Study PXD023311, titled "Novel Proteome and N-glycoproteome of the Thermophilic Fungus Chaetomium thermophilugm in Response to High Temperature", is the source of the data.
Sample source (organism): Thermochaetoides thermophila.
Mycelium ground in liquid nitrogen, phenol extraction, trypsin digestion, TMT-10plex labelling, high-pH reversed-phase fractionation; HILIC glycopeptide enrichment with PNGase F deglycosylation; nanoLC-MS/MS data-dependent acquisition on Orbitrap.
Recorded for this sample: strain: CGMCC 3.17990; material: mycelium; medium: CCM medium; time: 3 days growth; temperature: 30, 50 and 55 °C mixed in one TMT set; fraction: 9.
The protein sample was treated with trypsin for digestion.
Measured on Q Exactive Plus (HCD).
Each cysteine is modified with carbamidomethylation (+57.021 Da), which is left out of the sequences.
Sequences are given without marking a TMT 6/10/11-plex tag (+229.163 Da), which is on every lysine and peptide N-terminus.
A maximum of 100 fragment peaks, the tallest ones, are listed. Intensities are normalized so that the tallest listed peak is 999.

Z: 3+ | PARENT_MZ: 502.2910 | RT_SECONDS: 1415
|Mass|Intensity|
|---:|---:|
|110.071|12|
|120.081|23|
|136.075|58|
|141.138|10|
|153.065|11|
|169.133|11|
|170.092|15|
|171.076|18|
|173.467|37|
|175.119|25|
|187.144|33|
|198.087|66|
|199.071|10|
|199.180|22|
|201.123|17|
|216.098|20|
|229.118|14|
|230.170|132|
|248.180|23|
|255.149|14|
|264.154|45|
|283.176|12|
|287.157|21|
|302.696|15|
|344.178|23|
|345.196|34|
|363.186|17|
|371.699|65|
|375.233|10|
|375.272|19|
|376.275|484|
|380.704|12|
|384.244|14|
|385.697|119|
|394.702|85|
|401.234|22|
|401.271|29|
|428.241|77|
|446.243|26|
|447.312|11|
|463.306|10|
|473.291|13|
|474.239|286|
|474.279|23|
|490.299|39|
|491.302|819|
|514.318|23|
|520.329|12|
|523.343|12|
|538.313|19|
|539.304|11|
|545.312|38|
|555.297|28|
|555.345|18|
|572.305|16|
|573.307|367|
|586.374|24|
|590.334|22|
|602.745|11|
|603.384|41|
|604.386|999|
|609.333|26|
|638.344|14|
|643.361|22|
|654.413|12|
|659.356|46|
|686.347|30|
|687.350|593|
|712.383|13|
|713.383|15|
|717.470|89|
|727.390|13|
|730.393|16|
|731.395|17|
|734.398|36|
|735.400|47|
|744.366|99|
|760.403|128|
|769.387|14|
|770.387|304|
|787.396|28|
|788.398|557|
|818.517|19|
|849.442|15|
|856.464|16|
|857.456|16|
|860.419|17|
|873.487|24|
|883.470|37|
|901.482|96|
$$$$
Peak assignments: y1 +K 376.28; y2 +D 491.30; y3 +L 604.39; y3^2+ 302.70; y4 +L 717.47; y5 +T 818.52; b1 +D 345.20; b2 +E 474.24; b3 +V 573.31; b4 +N 687.35; b5 +T 788.40; b6 +L 901.48; y2-H2O 473.29; y2-NH3 474.28; y3-H2O 586.37; b3-H2O 555.30; b5-H2O 770.39; b6-H2O 883.47; a2 446.24; a3 545.31; a4 659.36; a5 760.40; a6 873.49; internal NT-H2O 198.09; internal EV-CO 201.12; internal NT 216.10; internal EV 229.12; cleaved tag 230.17
Call: DEVNTLLDK
Probability: 0.99
PTMs: only the fixed ones; Formula: C60[13C]8H115N13[15N]2O22; Calculated mass: 1503.8550 Da; Share of listed intensity explained: 77%; Taxon: Chaetomium thermophilum; Neutral mass: 1503.851 Da
Probably co-isolated: NGLESYAYSLR, 3+, precursor 501.27. Ions: y1 175.12; y3 375.23; b2 401.23; b3 514.32; y5 609.33; b4 643.36; b5 730.39